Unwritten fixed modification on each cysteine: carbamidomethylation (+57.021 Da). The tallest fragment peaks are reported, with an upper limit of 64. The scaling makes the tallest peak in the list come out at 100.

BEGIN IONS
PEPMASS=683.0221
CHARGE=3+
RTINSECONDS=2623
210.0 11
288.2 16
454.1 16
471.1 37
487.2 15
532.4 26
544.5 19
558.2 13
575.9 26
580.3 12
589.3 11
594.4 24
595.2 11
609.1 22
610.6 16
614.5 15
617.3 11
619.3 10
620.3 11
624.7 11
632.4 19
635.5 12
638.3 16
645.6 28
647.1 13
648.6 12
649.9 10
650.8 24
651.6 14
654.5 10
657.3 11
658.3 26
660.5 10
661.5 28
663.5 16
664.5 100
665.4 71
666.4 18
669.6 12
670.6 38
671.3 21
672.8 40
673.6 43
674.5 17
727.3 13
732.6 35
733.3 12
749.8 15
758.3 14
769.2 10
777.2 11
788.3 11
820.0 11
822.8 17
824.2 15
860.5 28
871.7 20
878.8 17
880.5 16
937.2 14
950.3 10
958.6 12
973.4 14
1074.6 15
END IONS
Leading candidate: STIQKVCGVDVQSIEDLR (prob. 99%)
Molecular formula: C85H147N25O31S; Theoretical neutral mass: 2046.0416 Da; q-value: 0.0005
Peaks accounted for:
732.6,y6
860.5,y7
645.6,y5
532.4,y4
594.4,b11 2+
288.2,y2
880.5,b16 2+
1074.6,y9
937.2,b17 2+

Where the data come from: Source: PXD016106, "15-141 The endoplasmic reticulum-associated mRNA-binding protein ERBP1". The specimen is from Trypanosoma brucei. Sample details: material: bloodstream-form cells, affinity-purified protein complexes; extract: tandem affinity purification eluate. Cleaved with trypsin. Fragmentation: CID; instrument: LTQ Orbitrap. Low-resolution MS/MS; allow 0.5 m/z on fragment masses.